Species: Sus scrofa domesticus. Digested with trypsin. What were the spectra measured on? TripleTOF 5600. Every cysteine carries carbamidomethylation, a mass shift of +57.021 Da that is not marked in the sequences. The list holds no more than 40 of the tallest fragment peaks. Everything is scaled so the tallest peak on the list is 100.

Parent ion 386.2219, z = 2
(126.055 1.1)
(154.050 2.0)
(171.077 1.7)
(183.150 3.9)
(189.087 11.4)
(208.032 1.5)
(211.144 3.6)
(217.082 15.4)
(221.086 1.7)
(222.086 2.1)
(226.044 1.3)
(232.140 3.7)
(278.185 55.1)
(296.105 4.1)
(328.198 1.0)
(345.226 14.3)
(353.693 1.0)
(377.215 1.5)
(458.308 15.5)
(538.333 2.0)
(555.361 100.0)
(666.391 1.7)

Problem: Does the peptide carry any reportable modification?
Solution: No, nothing to report.

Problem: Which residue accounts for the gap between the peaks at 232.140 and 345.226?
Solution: Measured gap 113.086 versus residue mass 113.084: a match to leucine or isoleucine (L/I).

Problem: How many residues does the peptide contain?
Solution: It has 7 residues.

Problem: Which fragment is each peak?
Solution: 232.140 -> y2 +GR | 345.226 -> y3 +I | 458.308 -> y4 +L | 555.361 -> y5 +P | 278.185 -> y5++ | 217.082 -> b2 +SE | 328.198 -> y3-NH3 | 538.333 -> y5-NH3 | 666.391 -> y6-H2O | 189.087 -> a2 | 377.215 -> parent-H2O++ | 183.150 -> int. PL-CO | 211.144 -> int. PL

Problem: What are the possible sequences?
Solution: SEPLIGR
Reliability: 99%
Could also be: -

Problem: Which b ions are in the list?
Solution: b2.

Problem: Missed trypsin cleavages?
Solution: None were missed.